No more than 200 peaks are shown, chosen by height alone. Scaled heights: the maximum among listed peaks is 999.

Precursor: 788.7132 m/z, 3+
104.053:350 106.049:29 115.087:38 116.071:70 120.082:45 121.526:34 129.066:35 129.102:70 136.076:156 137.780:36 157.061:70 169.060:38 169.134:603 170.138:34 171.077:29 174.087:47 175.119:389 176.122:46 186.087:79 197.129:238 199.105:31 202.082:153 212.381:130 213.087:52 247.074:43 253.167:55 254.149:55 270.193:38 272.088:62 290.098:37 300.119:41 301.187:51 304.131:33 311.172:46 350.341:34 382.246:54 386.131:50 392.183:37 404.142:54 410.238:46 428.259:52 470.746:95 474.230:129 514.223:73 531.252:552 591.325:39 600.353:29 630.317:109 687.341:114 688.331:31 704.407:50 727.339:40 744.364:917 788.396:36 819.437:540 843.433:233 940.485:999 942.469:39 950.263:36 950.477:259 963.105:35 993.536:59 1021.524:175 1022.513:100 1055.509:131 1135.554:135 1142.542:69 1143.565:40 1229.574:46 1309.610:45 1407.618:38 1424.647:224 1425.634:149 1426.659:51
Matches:
- LRGTYLDMANSSDPVGGVGPSDR (confidence 0.99)
PTMs: none; Monoisotopic mass: 2363.1176 Da; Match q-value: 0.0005; Protein match: OmpW family protein (ompW2, Q0K538); Location: 42-64; Observed mass: 2363.118 Da; Order not fixed by the main ion series: L1-R2, G3-T4, A9-N10, P20-D22
What each peak is:
175.119,y1
474.230,y4
531.252,y5
630.317,y6
687.341,y7
744.364,y8
843.433,y9
940.485,y10
470.746,y10++
1055.509,y11
1142.542,y12
1229.574,y13
270.193,b2
428.259,b4
591.325,b5
704.407,b6
819.437,b7
950.477,b8
1135.554,b10
1309.610,b12
1424.647,b13
514.223,y5-NH3
727.339,y8-NH3
253.167,b2-NH3
1407.618,b13-NH3
169.134,PV-CO internal
174.087,NS-CO internal
186.087,AN internal
197.129,PV internal
202.082,NS internal
213.087,DP internal
247.074,DM internal
254.149,PVG internal
272.088,SSD-H2O internal
290.098,SSD internal
300.119,SDP internal
311.172,PVGG internal
392.183,YLD internal
404.142,NSSD internal
410.238,PVGGV internal
104.053,Imm-M
136.076,Imm-Y
170.138,PV-CO internal iso1
176.122,y1 iso1

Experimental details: Organism of origin: Cupriavidus necator H16. Experimental condition: strain: Re2058/pCB113 (derived from H16); material: promoter pull-down eluate from crude protein extract; medium: mineral salts medium with canola oil and urea; treatment: promoter DNA pull-down. For digestion, trypsin was used. The spectra were recorded on Q Exactive HF. Where isotope peaks gave a fragment's charge, it was converted to its singly charged m/z.